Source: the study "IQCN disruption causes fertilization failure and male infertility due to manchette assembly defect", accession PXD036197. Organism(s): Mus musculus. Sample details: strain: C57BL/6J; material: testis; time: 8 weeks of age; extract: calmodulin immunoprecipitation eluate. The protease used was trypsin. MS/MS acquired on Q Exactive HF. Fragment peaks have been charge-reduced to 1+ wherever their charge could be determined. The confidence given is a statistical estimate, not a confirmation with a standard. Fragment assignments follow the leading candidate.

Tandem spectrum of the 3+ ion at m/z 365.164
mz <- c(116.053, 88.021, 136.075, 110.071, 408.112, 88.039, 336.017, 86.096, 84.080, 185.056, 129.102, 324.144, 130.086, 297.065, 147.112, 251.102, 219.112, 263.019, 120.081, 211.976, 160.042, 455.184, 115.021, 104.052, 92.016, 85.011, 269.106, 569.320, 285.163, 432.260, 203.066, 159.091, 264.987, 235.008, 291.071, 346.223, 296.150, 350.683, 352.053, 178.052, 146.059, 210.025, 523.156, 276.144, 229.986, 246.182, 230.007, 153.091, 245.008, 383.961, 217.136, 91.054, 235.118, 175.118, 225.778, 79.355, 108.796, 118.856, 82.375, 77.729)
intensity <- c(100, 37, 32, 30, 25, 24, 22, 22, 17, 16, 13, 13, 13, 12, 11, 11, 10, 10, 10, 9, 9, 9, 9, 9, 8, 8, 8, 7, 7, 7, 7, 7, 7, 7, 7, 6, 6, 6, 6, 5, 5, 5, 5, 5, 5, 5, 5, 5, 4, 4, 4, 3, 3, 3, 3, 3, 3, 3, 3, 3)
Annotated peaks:
- y1 +K, 147.11
- y2 +V, 246.18
- y3 +W, 432.26
- y4 +H, 569.32
- y4²⁺, 285.16
- y5²⁺ +M, 350.68
- y1-H2O, 129.10
- y1-NH3, 130.09
- a1, 88.04
- a2, 203.07
- int MHW, 455.18
- Imm-K-NH3, 84.08
- Imm-M, 104.05
- Imm-H, 110.07
- Imm-Y, 136.08
- Imm-W, 159.09
Rank 1: DDYMHWVK
Chance of being right: 99%
Theoretical neutral mass: 1092.4699 Da | Explained intensity: 31% | Cleavages seen: 5 of 7 | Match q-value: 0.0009 | Precursor neutral mass: 1092.470 Da | Order not shown by the fragments: D1-Y3